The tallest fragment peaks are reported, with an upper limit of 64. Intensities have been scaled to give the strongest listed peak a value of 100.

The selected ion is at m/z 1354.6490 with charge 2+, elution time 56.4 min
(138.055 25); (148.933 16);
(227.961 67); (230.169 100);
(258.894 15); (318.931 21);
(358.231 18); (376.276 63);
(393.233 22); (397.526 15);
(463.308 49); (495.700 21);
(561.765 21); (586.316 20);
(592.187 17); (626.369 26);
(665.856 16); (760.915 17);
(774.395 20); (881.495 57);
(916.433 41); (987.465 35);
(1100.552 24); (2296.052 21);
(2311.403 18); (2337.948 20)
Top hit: [+229.1629]-QNNSENALSC[+57.0215]YSTEGPTYSK[+229.1629] (0.90)
Chemical formula: C108[13C]8H180N28[15N]2O42S
Calculated monoisotopic mass: 2707.2801 Da
Intensity explained: 55%
Cleavages seen: 9 of 19
Measured neutral mass: 2707.283 Da
Order taken from the database: S4-N6, S9-E14, G15-T17
Ions assigned: 230.169 (cleaved tag) | 358.231 (b1) | 376.276 (y1) | 463.308 (y2) | 586.316 (b3) | 626.369 (y3) | 881.495 (y6) | 916.433 (b6) | 987.465 (b7) | 1100.552 (b8)

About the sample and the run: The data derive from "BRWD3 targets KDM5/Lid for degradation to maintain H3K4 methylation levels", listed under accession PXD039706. In terms of species, the sample is from Drosophila melanogaster. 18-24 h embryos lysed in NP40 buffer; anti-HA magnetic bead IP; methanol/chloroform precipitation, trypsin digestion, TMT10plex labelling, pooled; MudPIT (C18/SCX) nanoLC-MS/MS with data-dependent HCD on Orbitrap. Experimental condition: material: embryos; time: 18-24 h after egg laying; extract: anti-HA immunoprecipitation; mixed conditions: BRWD3-HA IP and Oregon-R control IP, 3 replicates each. Digest: trypsin. Instrument and fragmentation method: Orbitrap Fusion, HCD.